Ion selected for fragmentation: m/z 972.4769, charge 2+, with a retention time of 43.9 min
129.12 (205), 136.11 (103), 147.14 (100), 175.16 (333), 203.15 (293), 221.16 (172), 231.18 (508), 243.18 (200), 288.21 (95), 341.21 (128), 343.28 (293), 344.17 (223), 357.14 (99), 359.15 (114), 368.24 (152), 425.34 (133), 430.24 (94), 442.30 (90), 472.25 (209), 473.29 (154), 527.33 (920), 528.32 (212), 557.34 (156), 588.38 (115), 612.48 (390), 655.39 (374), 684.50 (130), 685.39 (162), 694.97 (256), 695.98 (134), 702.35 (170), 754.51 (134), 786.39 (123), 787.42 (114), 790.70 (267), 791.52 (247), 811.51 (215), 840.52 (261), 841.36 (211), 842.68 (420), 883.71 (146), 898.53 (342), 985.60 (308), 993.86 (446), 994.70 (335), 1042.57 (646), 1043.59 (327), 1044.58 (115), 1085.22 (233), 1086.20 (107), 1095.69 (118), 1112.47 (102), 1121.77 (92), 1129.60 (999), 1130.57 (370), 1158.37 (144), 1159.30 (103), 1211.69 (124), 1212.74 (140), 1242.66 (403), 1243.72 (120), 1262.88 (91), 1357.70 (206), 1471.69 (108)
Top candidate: MVIENDLSGSSGVQPSPAR, firm, 99%
Mods: none
Calculated monoisotopic mass: 1942.9418 Da
Matched intensity: 52%
Bonds covered: 15 of 18
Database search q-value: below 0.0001
From protein: Disabled 2 interacting protein (Dab2ip, F6QQP6)
Organism: Mus musculus
Explained peaks: 175.16 is y1 | 343.28 is y3 | 430.24 is y4 | 527.33 is y5 | 655.39 is y6 | 754.51 is y7 | 811.51 is y8 | 898.53 is y9 | 985.60 is y10 | 1042.57 is y11 | 1129.60 is y12 | 1242.66 is y13 | 1357.70 is y14 | 1471.69 is y15 | 231.18 is b2 | 473.29 is b4 | 702.35 is b6 | 685.39 is b6-NH3 | 203.15 is a2 | 528.32 is y5 M+1 | 1043.59 is y11 M+1 | 1130.57 is y12 M+1 | 1243.72 is y13 M+1

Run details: This sample is of Mus musculus origin. The sample: strain: TX1072 female embryonic stem cell line or derived clone; material: embryonic stem cell nuclear extract; extract: anti-FLAG immunoprecipitation, on-bead digest. The protein sample was treated with trypsin for digestion. MS2 spectra: HCD, acquired on Orbitrap Fusion. Fragment masses are of low resolution, good to about 0.5 m/z.